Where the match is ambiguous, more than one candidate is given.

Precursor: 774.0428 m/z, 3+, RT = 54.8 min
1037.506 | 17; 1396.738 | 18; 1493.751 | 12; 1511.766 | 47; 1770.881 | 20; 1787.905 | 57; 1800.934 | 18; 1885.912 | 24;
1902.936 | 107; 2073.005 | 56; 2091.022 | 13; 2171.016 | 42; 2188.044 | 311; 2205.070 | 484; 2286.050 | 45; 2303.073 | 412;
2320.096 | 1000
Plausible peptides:
  DPNDRRLRPIYDYLDNGNN, 0.90
Precursor error: +3.2 ppm
Bond coverage: 7 of 18
Source protein: N-alpha-acetyltransferase 25, NatB auxiliary subunit (NAA25, E1BDV7)
Position in protein: 9-27
Organism: Bos taurus
Precursor neutral mass: 2319.107 Da
Order not shown by the fragments: P2-Y11, Y13-L14, N16-G17
Ions assigned:
ion	m/z
parent	2320.096
y18	2205.070
b18	2188.044
b15	1902.936
b14	1787.905
b12	1511.766
b18-NH3	2171.016
b15-NH3	1885.912
b14-NH3	1770.881
b11	1396.738
b17++	1037.506
b12-H2O	1493.751

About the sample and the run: Taxonomy: Bos taurus. The experiment did not involve protease digestion of the sample.